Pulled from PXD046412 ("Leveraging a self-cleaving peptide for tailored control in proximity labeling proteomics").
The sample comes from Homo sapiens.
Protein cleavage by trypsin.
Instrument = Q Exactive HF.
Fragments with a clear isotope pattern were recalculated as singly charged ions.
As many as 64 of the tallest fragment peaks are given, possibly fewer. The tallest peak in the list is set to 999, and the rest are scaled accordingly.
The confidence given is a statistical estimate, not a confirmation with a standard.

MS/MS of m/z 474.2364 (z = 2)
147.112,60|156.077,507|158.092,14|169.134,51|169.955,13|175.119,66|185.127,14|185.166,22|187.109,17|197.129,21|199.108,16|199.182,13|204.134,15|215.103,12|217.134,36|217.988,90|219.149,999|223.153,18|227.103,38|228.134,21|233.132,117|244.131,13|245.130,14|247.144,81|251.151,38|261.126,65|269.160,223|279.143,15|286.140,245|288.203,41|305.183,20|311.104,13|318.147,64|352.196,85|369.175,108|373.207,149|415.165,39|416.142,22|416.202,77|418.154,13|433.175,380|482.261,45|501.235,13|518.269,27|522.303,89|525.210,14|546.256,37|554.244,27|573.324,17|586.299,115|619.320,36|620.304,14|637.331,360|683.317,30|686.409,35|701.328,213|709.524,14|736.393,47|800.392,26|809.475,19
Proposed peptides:
#1 FVDGLM[Oxidation]IH, secure, 99%
Molecular formula: C43H66N10O12S
Monoisotopic mass: 946.4582 Da
From protein: Small ribosomal subunit protein uS3 (RPS3, P23396)
Location: 152-159
Precursor neutral mass: 946.458 Da
Residues whose order the peaks leave open: G4-M6
Fragment matches:
mz,ion
219.149,a2
156.077,y1
433.175,internal DGLM[Oxidation]
637.331,y6-CH4SO
286.140,internal DGL
269.160,y2
701.328,y6
233.132,internal LM[Oxidation]-CO
586.299,y5
522.303,y5-CH4SO
352.196,y3-CH4SO
247.144,b2
261.126,internal LM[Oxidation]
318.147,internal GLM[Oxidation]
736.393,y7-CH4SO
251.151,y2-H2O
683.317,y6-H2O
800.392,y7
187.109,internal VD-CO
215.103,internal VD